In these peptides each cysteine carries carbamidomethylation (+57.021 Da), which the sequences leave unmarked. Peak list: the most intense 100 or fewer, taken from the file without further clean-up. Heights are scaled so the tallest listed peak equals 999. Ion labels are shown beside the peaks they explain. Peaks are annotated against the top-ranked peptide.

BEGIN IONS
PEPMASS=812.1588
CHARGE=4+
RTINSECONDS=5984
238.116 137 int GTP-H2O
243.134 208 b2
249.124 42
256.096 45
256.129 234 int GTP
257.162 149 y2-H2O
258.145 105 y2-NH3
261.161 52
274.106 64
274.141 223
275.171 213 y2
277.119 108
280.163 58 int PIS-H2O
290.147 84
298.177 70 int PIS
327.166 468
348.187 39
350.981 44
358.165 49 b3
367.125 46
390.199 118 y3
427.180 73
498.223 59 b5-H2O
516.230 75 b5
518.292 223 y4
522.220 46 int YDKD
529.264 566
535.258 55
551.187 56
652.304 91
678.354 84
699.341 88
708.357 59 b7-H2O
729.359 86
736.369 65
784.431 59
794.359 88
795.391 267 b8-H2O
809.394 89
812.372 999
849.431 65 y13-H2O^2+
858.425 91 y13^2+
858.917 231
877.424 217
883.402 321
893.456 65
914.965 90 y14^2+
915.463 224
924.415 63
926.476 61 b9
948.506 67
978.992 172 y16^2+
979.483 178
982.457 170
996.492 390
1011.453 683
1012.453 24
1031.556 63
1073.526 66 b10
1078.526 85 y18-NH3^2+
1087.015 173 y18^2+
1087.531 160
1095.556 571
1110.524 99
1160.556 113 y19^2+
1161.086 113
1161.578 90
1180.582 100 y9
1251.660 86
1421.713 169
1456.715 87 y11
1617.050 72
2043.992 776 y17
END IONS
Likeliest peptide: LEDGTPISLFESGAIMQYLVERYDKDQK 99%
Mods: none
Precursor error: +3.0 ppm
Bond coverage: 14 of 27
Protein match: Glutathione S-transferase (SMACR_04477, A0A8S9A1Q6)
Residues: 65-92
Taxon: Sordaria macrospora
Probable co-eluting peptide: VFLDSSVIGFSGDVSDMQFLDR, 3+, precursor 812.06. Ions: y2 290.147, y5 678.354, y6 809.394, y7 924.415, y8 1011.453, y9 1110.524

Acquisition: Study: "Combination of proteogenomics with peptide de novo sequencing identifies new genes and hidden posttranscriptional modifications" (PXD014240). Source species: Sordaria macrospora. Conditions of this sample: strain: R19027 (wild type); genotype: wild type; genome: PRJNA391581; material: mycelium; time: 7 days; medium: BMM liquid medium; method: trypsin digestion, pH 8. Cleavage enzyme: trypsin.